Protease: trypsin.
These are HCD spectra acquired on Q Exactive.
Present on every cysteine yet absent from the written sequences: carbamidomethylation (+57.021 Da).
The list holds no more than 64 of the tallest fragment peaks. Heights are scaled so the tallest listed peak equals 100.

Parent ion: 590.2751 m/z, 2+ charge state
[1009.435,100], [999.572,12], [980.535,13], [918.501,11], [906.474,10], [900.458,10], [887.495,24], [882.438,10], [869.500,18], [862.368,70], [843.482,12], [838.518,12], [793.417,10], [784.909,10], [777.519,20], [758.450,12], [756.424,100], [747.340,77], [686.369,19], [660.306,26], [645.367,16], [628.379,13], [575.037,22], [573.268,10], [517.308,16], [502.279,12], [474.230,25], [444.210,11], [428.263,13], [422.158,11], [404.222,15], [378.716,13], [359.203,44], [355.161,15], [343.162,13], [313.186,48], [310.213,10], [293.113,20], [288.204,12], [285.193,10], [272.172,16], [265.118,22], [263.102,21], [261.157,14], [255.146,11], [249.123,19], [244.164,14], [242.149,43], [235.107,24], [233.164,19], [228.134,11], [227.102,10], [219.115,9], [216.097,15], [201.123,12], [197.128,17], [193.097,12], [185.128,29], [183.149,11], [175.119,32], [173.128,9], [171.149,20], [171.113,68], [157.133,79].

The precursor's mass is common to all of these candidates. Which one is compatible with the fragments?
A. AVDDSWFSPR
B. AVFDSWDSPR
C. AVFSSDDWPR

Answer: B, AVFDSWDSPR.

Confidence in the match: 0.99
Interpreted peaks:
171.113 → b2
175.119 → y1
255.146 → y2-NH3
272.172 → y2
359.203 → y3
474.230 → y4
660.306 → y5
747.340 → y6
862.368 → y7
1009.435 → y8